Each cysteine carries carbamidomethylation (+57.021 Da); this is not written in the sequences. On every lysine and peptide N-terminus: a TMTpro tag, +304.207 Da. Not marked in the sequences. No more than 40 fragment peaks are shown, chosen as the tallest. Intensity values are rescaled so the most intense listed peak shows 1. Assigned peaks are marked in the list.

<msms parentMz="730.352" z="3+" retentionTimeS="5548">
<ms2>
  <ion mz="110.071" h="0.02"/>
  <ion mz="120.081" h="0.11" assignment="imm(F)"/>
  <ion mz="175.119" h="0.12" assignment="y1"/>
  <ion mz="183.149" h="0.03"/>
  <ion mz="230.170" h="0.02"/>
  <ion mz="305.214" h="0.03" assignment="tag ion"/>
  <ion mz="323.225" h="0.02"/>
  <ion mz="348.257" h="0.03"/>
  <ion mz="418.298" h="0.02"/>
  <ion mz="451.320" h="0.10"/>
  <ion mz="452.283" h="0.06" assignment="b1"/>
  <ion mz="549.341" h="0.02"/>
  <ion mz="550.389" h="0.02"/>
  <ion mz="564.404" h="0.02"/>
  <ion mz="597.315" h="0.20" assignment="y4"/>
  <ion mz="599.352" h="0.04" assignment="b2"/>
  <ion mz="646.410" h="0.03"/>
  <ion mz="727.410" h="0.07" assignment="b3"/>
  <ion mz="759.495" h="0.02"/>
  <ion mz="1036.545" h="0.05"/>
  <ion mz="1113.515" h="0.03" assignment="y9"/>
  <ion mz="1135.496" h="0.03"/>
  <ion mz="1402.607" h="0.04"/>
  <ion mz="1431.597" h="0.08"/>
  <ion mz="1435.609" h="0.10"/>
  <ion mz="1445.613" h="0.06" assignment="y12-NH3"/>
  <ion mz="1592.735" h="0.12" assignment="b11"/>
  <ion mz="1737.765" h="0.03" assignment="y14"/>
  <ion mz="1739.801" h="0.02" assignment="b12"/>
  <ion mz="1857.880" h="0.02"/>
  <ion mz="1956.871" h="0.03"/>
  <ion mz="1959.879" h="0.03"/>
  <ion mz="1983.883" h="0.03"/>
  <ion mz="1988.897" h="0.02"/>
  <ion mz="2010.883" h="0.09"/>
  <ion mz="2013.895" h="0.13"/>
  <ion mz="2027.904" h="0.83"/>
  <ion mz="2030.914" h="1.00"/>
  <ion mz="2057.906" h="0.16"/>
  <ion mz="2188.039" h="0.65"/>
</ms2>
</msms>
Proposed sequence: FFQPTEMAAQDFFQR, carrying a sodium ion in place of a proton (+21.982 Da) at an undetermined site
Chance of being right: 90%
Not ruled out: nothing close
Precursor neutral mass: 2188.034 Da

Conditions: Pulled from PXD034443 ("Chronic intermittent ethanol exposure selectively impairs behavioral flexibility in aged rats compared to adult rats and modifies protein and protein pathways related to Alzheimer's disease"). Sample source (organism): Rattus norvegicus. Sample conditions: material: hippocampus; time: aged (70 weeks old at start); tmt mix: ethanol gavage and water gavage rats; fraction: 9. Proteolysis: trypsin. Measurements were performed with Q Exactive HF as the instrument.